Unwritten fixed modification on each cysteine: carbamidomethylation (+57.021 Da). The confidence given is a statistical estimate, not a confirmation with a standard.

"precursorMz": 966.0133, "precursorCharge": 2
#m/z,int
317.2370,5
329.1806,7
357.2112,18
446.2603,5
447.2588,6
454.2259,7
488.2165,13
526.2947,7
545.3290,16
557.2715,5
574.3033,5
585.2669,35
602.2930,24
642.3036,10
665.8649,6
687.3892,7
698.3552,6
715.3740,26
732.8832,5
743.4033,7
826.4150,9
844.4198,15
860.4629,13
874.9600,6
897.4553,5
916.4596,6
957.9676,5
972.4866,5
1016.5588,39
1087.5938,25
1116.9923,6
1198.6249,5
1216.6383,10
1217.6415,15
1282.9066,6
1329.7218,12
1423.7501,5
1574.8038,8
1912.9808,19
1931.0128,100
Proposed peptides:
1. SGLVNMLEAGVDTVVEIGK: firm
Theoretical neutral mass: 1930.0081 Da | Precursor error: +2.0 ppm | Matched intensity: 78% | Bonds covered: 9 of 18 | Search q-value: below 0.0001 | Observed mass: 1930.012 Da
Assignments: b4 357.2112, y4 446.2603, b5-NH3 454.2259, int(NMLE) 488.2165, y5 545.3290, a6 574.3033, b6-NH3 585.2669, b6 602.2930, b7-NH3 698.3552, b7 715.3740, b8-H2O 826.4150, b8 844.4198, y8 860.4629, b9-H2O 897.4553, b10 972.4866, y10 1016.5588, y11 1087.5938, y12-H2O 1198.6249, y12 1216.6383, y12 M+1 1217.6415, y13 1329.7218, y15 1574.8038, parent 1931.0128

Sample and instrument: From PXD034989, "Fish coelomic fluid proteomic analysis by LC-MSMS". The peptides come from proteins digested with trypsin. Measured on timsTOF Pro.